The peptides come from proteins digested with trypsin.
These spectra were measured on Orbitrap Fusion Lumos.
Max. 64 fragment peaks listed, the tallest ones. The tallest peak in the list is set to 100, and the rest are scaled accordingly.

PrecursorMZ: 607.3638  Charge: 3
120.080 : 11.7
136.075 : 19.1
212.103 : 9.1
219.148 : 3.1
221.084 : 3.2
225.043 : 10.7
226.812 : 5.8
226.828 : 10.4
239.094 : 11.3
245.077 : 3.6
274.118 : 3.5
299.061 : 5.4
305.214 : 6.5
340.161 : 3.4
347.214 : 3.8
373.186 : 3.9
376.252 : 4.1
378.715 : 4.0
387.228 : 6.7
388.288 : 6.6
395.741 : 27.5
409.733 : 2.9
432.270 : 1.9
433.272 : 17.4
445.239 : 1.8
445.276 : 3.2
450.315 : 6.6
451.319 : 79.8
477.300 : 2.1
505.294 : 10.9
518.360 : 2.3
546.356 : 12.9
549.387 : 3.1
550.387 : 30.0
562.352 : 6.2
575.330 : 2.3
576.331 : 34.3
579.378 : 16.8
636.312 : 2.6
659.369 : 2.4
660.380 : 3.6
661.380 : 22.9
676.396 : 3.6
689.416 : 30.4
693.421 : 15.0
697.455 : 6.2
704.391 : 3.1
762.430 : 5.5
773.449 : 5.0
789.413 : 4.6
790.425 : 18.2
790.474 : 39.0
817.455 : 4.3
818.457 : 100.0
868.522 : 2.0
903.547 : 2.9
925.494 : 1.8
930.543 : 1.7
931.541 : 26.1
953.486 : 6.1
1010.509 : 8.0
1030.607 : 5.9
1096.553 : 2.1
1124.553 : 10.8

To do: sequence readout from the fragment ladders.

For the precursor at m/z 607.3638 in charge state 3+, the neutral mass is 1819.070 Da.

y series | from C-terminus | start H2O + H+ (19.018):
y1 451.319: +432.301 = K(+304.21)
y2 579.378: +128.059 = Q
y3 693.421: +114.043 = N
y4 790.474: +97.053 = P
Difference between MH+ and the last y ion: 1029.60 = an unresolved gap

b ions: N-terminus first, starting mass one proton (1.007):
b1 376.252: +375.245 = A with the terminal +304.21
b2 505.294: +129.042 = E
b3 576.331: +71.037 = A
b4 689.416: +113.085 = L/I
b5 818.457: +129.041 = E
b6 931.541: +113.084 = L/I
b7 1030.607: +99.066 = V

Record: peptide [TMTpro]-AEALEIVPNQK[TMTpro], matched; mass 1819.070 Da, calculated. The steps do not tell L from I, so the letters chosen there are not shown by the ladders.

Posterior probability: 99%
Identified fragments: 212.103 [internal PN], 305.214 [whole tag], 340.161 [internal PNQ], 347.214 [y3++], 376.252 [b1], 387.228 [y4-NH3++], 395.741 [y4++], 445.276 [y5++], 451.319 [y1], 477.300 [a2], 505.294 [b2], 562.352 [y2-NH3], 576.331 [b3], 579.378 [y2], 676.396 [y3-NH3], 689.416 [b4], 693.421 [y3], 773.449 [y4-NH3], 790.474 [y4], 818.457 [b5], 903.547 [a6], 931.541 [b6], 1030.607 [b7]